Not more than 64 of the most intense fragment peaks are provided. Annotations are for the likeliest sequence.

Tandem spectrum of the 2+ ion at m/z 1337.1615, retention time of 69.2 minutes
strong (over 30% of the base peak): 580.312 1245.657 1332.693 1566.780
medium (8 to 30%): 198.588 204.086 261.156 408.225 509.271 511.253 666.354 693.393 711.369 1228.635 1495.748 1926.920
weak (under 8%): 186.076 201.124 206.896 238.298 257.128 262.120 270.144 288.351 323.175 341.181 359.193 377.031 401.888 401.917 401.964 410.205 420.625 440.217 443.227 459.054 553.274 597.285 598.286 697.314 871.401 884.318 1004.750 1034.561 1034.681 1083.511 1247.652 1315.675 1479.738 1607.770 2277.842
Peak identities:
y2+	261.156
y3+	408.225
y4+	509.271
y5+	580.312
y6+	693.393
y10+	1034.561
y12+	1245.657
y13+	1332.693
y14+	1495.748
y15+	1566.780
y18+	1926.920
b2+	201.124
b4+	359.193
y12-NH3+	1228.635
y13-NH3+	1315.675
b3-H2O+	270.144
b4-H2O+	341.181
internal FN	262.120
internal PNGGNI	553.274
Shortlist:
1. SLSASTSLC(cam)SLAYSPNGGNILATFNK, 0.99
Formula: C115H185N31O40S
Calculated monoisotopic mass: 2672.3116 Da
Precursor error: -1.2 ppm
Matched intensity: 71%
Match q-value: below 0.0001
Observed mass: 2672.308 Da

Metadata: The sample material stems from Schistosoma mansoni. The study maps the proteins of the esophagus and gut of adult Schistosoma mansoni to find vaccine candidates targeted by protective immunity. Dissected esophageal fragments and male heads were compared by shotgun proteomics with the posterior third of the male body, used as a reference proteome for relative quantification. Recorded for this sample: material: esophageal fragment; time: adult, 45 days after mouse infection. The peptides result from digestion with trypsin.